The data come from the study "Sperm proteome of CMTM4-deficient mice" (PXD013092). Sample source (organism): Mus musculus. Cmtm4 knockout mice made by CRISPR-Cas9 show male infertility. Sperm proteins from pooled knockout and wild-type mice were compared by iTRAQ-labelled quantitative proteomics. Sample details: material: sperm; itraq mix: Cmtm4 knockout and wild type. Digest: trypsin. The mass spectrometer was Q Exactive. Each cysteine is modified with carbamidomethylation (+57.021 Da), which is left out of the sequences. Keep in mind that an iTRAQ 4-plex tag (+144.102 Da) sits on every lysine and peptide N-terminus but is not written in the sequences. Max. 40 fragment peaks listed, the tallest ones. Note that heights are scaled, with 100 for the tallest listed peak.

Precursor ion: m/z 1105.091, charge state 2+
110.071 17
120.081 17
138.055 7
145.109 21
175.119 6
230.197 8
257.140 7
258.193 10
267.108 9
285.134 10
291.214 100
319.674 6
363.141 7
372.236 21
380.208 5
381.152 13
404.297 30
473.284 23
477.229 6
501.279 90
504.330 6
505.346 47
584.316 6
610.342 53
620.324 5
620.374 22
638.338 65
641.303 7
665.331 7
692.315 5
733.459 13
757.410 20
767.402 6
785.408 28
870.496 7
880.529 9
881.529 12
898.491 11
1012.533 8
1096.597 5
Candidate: LNEHFLNTTDFLDTIK (secure)
Modified residues: only the fixed ones | Theoretical neutral mass: 2208.1670 Da | Intensity explained: 91% | Backbone bonds with an ion: 14 of 15 | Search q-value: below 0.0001 | Organism: Mus musculus | Residues whose order the peaks leave open: T9-D10
Assignments:
291.214: y1
404.297: y2
505.346: y3
620.374: y4
733.459: y5
880.529: y6
1096.597: y8
258.193: b1
372.236: b2
501.279: b3
638.338: b4
785.408: b5
898.491: b6
1012.533: b7
665.331: b10++
620.324: b4-H2O
767.402: b5-H2O
230.197: a1
473.284: a3
610.342: a4
757.410: a5
870.496: a6
257.140: internal HF-CO
267.108: internal EH
285.134: internal HF
363.141: internal NEH-H2O
381.152: internal NEH
110.071: imm H
120.081: imm F
145.109: intact tag